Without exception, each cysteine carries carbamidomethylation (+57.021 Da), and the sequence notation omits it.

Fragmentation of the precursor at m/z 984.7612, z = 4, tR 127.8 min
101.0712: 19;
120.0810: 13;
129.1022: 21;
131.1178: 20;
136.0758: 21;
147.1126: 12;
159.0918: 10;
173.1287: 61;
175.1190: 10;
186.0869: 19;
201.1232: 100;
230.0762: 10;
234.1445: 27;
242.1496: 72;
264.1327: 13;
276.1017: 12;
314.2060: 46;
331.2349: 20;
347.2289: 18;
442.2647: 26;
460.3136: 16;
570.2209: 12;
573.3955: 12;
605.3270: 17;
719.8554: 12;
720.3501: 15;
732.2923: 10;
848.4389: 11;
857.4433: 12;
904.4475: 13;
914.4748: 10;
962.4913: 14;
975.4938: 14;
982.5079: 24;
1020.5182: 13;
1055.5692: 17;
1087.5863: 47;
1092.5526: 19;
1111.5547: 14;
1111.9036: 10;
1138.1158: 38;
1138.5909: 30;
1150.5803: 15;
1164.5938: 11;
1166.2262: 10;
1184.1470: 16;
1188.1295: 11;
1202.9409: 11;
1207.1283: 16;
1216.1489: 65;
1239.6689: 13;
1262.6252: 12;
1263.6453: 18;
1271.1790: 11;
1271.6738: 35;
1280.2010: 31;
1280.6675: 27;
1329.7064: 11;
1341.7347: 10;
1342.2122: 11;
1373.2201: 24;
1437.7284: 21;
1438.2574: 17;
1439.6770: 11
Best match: SLLQYGGSANAESVQGVTPLHLAAQEGHTEM(+15.99)VALLLSK
Confidence: near certain
Modifications: oxidation on M31 | Elemental formula: C171H279N47O57S | Calculated monoisotopic mass: 3935.0099 Da | Precursor mass error: +1.5 ppm | Share of listed intensity explained: 68% | Cleavages seen: 19 of 37 | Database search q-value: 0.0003 | Source protein: Ankyrin-1 (Ank1, Q02357) | Order not fixed by the main ion series: S1-L2, G6-A9, N10-A11, G16-V17, P19-L20, H21-L22, A23-A33
Ion assignments: [(101.0712, "Q immonium"), (129.1022, "y1-H2O"), (136.0758, "Y immonium"), (147.1126, "y1"), (173.1287, "a2"), (186.0869, "internal AN"), (201.1232, "b2"), (234.1445, "y2"), (242.1496, "internal LQ"), (314.2060, "b3"), (347.2289, "y3"), (442.2647, "b4"), (460.3136, "y4"), (573.3955, "y5"), (605.3270, "b5"), (848.4389, "y16-H2O^2"), (857.4433, "y16^2"), (982.5079, "y18^2"), (1020.5182, "y29^3"), (1087.5863, "y20^2"), (1138.1158, "y21^2"), (1138.5909, "b23-H2O^2"), (1184.1470, "y23-CH4SO^2"), (1207.1283, "y23-H2O^2"), (1216.1489, "y23^2"), (1239.6689, "y11-H2O"), (1271.1790, "y24-H2O^2"), (1271.6738, "y24-NH3^2"), (1280.2010, "y24^2"), (1329.7064, "y25^2"), (1373.2201, "y26^2"), (1437.7284, "y27^2")]

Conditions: Species: Mus musculus. Conditions of this sample: genotype: wild type; material: spleen; extract: integral membrane fraction (carbonate-extracted); time: adult. enzyme=trypsin.